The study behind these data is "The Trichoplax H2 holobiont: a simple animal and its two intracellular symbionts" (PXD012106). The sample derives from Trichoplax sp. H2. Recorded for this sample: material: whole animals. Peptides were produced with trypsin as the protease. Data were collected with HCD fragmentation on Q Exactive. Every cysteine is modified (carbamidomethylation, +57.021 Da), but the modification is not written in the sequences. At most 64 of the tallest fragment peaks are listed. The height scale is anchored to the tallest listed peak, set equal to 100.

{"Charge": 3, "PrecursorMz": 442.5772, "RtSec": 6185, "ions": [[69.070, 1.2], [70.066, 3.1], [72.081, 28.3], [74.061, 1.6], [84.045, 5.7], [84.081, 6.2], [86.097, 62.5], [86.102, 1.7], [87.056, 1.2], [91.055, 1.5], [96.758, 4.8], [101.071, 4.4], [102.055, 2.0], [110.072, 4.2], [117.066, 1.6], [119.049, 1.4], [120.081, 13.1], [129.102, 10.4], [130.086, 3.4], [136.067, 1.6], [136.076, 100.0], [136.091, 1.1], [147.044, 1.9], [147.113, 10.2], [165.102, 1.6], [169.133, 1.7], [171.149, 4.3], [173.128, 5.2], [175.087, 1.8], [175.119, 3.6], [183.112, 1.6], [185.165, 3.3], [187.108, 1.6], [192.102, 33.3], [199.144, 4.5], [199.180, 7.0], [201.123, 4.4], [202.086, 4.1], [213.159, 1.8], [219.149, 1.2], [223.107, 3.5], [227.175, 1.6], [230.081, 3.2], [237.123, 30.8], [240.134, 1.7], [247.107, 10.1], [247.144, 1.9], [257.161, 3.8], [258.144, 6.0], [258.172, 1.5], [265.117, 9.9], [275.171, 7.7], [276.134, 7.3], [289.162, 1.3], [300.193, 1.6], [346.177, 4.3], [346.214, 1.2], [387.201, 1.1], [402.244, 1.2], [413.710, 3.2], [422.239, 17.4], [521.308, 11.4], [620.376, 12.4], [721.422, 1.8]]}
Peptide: ILSSVADHTLGGR
How sure: probable, 90%
Mods: none | Elemental formula: C56H96N18O19 | Error: -0.1 ppm | Explained intensity: 24% | Cleavages seen: 5 of 12 | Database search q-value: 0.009 | Precursor neutral mass: 1324.710 Da | Residues the ladder does not order: S3-V5, A6-T9
Fragment assignments:
72.081,imm. V
74.061,imm. T
86.097,imm. L/I
110.072,imm. H
175.119,y1
199.180,a2
227.175,b2
240.134,internal-SVA-H2O
258.144,internal-SVA
289.162,y3
402.244,y4
413.710,y8²⁺
Further peaks fit a co-eluting peptide: YTVVFQK, charge 2, m/z 442.75; its peaks: y1 147.113, b2 265.117, y2 275.171, y3 422.239, y4 521.308, y5 620.376, y6 721.422